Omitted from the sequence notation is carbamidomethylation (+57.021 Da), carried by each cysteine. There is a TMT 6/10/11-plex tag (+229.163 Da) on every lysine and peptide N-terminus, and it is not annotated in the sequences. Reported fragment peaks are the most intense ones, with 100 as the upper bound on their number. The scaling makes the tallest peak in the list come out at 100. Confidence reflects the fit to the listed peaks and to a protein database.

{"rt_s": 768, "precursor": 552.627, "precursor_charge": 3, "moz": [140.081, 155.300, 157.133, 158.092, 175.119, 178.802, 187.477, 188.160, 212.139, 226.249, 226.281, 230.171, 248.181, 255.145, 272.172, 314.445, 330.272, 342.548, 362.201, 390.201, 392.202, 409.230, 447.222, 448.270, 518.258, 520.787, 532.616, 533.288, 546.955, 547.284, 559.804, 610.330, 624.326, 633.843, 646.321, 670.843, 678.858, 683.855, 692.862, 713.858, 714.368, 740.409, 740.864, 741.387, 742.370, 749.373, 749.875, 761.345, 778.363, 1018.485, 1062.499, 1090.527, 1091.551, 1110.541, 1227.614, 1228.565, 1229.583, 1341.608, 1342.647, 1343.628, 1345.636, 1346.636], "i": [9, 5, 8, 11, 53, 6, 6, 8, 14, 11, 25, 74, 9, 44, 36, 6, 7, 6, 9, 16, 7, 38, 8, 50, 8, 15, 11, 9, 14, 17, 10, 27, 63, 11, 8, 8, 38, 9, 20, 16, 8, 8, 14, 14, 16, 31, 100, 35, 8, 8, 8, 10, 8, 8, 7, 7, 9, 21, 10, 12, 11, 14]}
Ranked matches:
* CGAQDKEHPR (near certain)
Molecular formula: C63[13C]8H116N20[15N]2O21S | Calculated monoisotopic mass: 1654.8615 Da | Explained intensity: 50% | Bonds covered: 9 of 9 | From protein: Methylthioribulose-1-phosphate dehydratase (APIP, Q96GX9) | Taxon: Homo sapiens | Neutral mass: 1654.859 Da
Ions assigned: [(158.092, "y1-NH3"), (175.119, "y1"), (230.171, "whole tag"), (255.145, "y2-NH3"), (272.172, "y2"), (362.201, "a1"), (390.201, "b1"), (392.202, "y3-NH3"), (409.230, "y3"), (447.222, "b2"), (448.270, "y5++"), (518.258, "b3"), (546.955, "precursor-NH3+++"), (547.284, "precursor-NH3+++ isotope"), (559.804, "b6++"), (624.326, "b7++"), (633.843, "y9++"), (646.321, "b4"), (683.855, "b8-H2O++"), (692.862, "b8++"), (741.387, "b9++"), (761.345, "b5")]

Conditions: The sample is from Homo sapiens. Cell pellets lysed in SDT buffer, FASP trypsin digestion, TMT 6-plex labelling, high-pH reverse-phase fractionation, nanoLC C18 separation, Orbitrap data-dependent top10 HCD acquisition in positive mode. Recorded for this sample: strain: SaOS-2; material: osteosarcoma cells; tmt mix: MST4 overexpression and empty vector control, three replicates each. Digestion of the proteins employed trypsin. The instrument was Orbitrap Fusion, and the fragmentation method was HCD.